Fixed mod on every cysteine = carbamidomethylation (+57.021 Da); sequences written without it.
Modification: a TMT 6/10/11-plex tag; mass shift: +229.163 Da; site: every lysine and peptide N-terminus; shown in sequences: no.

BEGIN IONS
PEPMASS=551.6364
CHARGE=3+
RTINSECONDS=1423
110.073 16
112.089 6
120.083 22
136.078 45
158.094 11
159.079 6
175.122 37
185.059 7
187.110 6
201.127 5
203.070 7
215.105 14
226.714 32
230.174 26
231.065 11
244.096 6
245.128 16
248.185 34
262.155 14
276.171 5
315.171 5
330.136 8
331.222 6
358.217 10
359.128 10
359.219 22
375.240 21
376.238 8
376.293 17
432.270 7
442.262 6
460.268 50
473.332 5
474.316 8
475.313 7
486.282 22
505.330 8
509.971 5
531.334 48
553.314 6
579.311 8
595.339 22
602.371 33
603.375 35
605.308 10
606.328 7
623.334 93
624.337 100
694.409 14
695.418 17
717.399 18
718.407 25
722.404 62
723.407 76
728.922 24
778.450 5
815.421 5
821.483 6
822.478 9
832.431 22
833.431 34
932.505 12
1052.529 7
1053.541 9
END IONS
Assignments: b3 at 623.334; b4 at 722.404; b2 at 460.268; y5 at 531.334; Imm-Y at 136.078; y1 at 175.122; y6 at 602.371; whole tag at 230.174; a3 at 595.339; y8 at 832.431; b1 at 359.219; y3 at 375.240; y7 at 717.399; y2-NH3 at 245.128; a4 at 694.409; internal VD at 215.105; y2 at 262.155; y1-NH3 at 158.094; internal DD at 231.065; internal DDAG at 359.128; y3-NH3 at 358.217; internal VDD at 330.136; y3 iso1 at 376.238; y4 at 474.316; a2 at 432.270; internal DD-CO at 203.070; Imm-R-NH3 at 112.089; b2-H2O at 442.262; internal DAG at 244.096; internal VD-CO at 187.110; a1 at 331.222; internal LS at 201.127
What it could be: {"ETYVVDDAGVLSR": "high, 99%"}
Formula: C69[13C]4H118N17[15N]O25 | Monoisotopic mass: 1651.8620 Da | Mass error: +15.3 ppm | Intensity explained: 53% | Source protein: UPF0603 protein At1g54780, chloroplastic (At1g54780, Q9ZVL6) | Position in protein: 97-109 | Taxon: Arabidopsis thaliana | Observed mass: 1651.887 Da

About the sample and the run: The sample was prepared from Arabidopsis thaliana. Sample conditions: material: whole seedlings. Proteolytic enzyme: trypsin. Data were collected with HCD fragmentation on Q Exactive.